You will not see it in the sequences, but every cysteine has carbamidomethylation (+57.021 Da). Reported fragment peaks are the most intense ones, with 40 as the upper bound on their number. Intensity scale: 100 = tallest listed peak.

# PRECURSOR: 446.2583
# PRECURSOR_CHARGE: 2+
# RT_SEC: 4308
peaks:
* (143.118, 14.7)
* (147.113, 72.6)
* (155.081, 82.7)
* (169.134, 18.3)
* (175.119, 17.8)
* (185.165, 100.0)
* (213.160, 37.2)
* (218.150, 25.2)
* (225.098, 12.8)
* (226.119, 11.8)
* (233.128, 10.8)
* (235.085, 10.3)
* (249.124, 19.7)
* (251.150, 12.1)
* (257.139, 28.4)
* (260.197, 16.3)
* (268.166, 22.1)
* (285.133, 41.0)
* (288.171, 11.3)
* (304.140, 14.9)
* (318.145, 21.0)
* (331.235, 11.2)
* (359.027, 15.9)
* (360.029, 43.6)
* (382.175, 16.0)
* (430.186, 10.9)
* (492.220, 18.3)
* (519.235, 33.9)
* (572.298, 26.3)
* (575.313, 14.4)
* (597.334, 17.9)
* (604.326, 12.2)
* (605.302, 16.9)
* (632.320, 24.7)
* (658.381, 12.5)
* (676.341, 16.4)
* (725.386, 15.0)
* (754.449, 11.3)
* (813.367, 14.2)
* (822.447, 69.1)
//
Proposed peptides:
* HFYALLK (99%)
Elemental formula: C45H66N10O9
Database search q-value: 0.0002
Protein match: 2-oxoadipate dehydrogenase complex component E1 (Dhtkd1, Q4KLP0)
Ions assigned:
- 147.113: y1
- 257.139: a2
- 260.197: y2
- 285.133: b2
- 382.175: FYA internal
- 430.186: b3-H2O
- 519.235: b4
- 604.326: a5
- 632.320: b5
- 754.449: y6

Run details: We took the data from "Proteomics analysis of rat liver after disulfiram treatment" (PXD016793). Organism of origin: Rattus norvegicus. Sample conditions: strain: Sprague-Dawley; material: liver; treatment: disulfiram; dose: 100 mg/kg body weight; medium: standard diet; time: 12 weeks. Cleaved with trypsin. Fragmentation by HCD; spectra measured on Q Exactive.